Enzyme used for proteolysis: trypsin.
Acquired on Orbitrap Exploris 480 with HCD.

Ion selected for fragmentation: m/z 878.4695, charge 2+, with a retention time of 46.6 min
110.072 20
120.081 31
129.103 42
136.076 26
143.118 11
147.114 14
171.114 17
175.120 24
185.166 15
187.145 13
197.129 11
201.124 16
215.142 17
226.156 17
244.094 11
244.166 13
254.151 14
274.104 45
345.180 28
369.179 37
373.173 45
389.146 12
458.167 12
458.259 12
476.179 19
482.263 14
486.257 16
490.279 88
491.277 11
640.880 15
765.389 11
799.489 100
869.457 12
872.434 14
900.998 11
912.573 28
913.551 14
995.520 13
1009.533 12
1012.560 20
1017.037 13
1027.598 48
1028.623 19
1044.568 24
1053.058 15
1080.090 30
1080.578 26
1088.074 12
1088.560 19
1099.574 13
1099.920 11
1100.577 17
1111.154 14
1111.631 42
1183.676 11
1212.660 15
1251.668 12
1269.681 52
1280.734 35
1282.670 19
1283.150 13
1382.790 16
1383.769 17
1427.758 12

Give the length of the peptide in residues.
The peptide has 16 residues.

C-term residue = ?
R, arginine.

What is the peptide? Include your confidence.
(pyro)-QYNSPGVDLPVIPFAR, probability 0.90

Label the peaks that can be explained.
799.489 = y7 | 490.279 = y4 | 1027.598 = y9 | 369.179 = int PGVD | 1280.734 = y12 | 120.081 = immonium F | 912.573 = y8 | 136.076 = immonium Y | 175.120 = y1 | 476.179 = b4 | 640.880 = y12++ | 482.263 = int PGVDL | 254.151 = int PGV | 869.457 = prec-H2O++ | 458.167 = b4-H2O | 389.146 = b3 | 1183.676 = y11

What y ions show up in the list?
y1, y4, y7, y8, y9, y11 and y12.